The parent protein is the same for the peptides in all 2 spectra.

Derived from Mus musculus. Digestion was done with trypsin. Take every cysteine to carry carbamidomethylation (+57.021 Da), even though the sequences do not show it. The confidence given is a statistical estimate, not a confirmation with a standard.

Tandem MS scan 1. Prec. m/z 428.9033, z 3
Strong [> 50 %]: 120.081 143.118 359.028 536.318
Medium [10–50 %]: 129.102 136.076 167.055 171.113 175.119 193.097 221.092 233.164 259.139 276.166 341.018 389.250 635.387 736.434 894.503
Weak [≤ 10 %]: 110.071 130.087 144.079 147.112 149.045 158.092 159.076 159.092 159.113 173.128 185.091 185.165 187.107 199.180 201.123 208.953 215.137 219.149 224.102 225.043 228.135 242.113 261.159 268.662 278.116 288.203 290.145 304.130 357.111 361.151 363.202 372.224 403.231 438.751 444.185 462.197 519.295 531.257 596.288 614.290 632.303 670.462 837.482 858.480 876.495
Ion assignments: y1 (175.12), y2 (276.17), y3 (389.25), y4 (536.32), y4^2+ (268.66), y5 (635.39), y6 (736.43), y7 (837.48), y8 (894.50), b2 (171.11), b3 (228.14), y1-NH3 (158.09), y2-NH3 (259.14), y3-NH3 (372.22), y4-NH3 (519.30), y8-H2O (876.50), y8-H2O^2+ (438.75), b6-H2O (531.26), b7-H2O (632.30), a2 (143.12), internal-GT (159.08), internal-TV-CO (173.13), internal-GY-CO (193.10), internal-TV (201.12), internal-IT (215.14), internal-GY (221.09), internal-FI-CO (233.16), internal-FI (261.16), internal-GYG (278.12), immonium F (120.08), immonium Y (136.08)
Best candidate: GIGYGTTVFITR
Certainty: 99%
Also possible: none

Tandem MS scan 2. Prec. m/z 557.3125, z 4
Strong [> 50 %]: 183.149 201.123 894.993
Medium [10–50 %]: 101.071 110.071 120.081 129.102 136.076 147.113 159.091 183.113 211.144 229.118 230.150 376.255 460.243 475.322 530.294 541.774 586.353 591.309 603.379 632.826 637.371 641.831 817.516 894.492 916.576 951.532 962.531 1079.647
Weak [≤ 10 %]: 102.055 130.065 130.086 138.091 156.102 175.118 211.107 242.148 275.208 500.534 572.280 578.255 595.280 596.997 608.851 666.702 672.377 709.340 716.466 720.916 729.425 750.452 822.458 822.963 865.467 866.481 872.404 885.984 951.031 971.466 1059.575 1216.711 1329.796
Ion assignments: y1 (147.11), y2 (275.21), y3 (376.26), y4 (475.32), y5 (603.38), y6 (716.47), y7 (817.52), y8 (916.58), y9 (1079.65), y10 (1216.71), y10^2+ (608.85), y11 (1329.80), y12^2+ (729.43), y13^2+ (822.46), y15^2+ (894.49), y16^2+ (951.03), y17^3+ (666.70), b2 (229.12), y1-H2O (129.10), y1-NH3 (130.09), y5-NH3 (586.35), y12-NH3^2+ (720.92), y15-NH3^2+ (885.98), b2-H2O (211.11), a1 (102.06), a2 (201.12), internal-PI-CO (183.15), internal-PI (211.14), internal-TK (230.15), internal-QL (242.15), immonium Q (101.07), immonium H (110.07), immonium Y (136.08), immonium W (159.09), y13^2+ M+1 (822.96), y15^2+ M+1 (894.99), y16^2+ M+1 (951.53)
Best candidate: EVPIGSWQLHYVTLQVTKK
Certainty: 99%
Also possible: none

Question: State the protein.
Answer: Meprin A subunit beta (Mep1b, Q61847).

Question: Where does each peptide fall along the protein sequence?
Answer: EVPIGSWQLHYVTLQVTKK (380-398), GIGYGTTVFITR (555-566).

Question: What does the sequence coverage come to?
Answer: Out of 704 residues, 31; that is 4%.